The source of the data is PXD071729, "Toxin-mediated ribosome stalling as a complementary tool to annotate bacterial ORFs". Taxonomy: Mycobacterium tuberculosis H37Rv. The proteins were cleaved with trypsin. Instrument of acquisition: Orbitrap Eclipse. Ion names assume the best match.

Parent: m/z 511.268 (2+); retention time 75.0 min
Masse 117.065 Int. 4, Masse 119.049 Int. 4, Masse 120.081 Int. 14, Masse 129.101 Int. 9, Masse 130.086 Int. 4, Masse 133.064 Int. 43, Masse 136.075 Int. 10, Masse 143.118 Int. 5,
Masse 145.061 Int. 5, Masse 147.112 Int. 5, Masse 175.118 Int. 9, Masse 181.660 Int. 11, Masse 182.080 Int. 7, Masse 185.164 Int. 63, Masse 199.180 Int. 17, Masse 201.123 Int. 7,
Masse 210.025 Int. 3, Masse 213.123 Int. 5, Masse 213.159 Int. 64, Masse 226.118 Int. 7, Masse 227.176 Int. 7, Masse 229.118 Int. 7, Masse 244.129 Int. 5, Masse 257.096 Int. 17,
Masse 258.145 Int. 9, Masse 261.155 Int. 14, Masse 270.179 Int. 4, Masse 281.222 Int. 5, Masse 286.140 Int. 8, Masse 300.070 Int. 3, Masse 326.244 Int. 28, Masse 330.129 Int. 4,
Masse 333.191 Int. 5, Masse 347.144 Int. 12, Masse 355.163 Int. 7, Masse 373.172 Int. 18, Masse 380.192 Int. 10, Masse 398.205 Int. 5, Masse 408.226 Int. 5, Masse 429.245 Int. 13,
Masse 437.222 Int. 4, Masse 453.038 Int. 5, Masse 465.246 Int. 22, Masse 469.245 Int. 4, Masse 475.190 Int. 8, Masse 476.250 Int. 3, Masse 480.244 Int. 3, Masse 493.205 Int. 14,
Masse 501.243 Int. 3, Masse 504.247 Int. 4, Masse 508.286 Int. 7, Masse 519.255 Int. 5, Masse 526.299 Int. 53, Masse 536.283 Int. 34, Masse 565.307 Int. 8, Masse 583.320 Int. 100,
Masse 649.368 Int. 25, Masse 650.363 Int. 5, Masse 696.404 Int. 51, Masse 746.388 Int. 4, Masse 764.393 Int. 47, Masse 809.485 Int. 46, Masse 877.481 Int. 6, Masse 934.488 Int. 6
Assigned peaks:
a2+	117.065
immonium F	120.081
y1-H2O+	129.101
y1-NH3+	130.086
b2+	145.061
y1+	147.112
y2-NH3+	244.129
b3+	258.145
y2+	261.155
int(GLD)	286.140
b4-H2O+	355.163
b4+	373.172
y3+	408.226
y4+	465.246
y5-NH3+	519.255
y5+	536.283
y6+	649.368
y7-H2O+	746.388
y7+	764.393
y8+	877.481
Sequence: SGLDLAGFNK - secure, 99%
Modifications: none
Explained intensity: 26%
Bond coverage: 8 of 9
Protein match: Antitoxin VapB33 (vapB33, O50456)
Protein's organism: Mycobacterium tuberculosis
Precursor neutral mass: 1020.521 Da
Residues the ladder does not order: S1-G2